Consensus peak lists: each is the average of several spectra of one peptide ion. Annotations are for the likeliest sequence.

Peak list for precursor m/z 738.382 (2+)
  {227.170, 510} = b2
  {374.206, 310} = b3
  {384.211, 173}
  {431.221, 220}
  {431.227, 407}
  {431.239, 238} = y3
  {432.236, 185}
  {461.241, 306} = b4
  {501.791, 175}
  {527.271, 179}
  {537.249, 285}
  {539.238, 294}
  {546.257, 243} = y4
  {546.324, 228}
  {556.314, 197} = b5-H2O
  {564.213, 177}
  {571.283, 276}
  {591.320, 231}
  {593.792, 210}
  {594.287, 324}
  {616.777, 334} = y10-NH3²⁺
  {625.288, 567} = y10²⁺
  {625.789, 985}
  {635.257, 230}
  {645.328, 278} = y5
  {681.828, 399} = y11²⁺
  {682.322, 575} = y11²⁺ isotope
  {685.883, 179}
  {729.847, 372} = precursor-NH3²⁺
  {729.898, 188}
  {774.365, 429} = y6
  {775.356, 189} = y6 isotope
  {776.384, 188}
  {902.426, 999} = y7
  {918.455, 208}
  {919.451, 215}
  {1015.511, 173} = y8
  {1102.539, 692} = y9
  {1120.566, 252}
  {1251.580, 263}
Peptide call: ILM(ox)SLQEVDHFK
Estimated confidence: 99%
Modified residues: oxidation on M3; Molecular formula: C66H106N16O20S; Monoisotopic mass: 1474.7490 Da; Share of listed intensity explained: 53%; Bonds covered: 9 of 11; Order not shown by the fragments: H10-K12

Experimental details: The sample analysed here came from Zea mays. Fragment ions were generated by CID.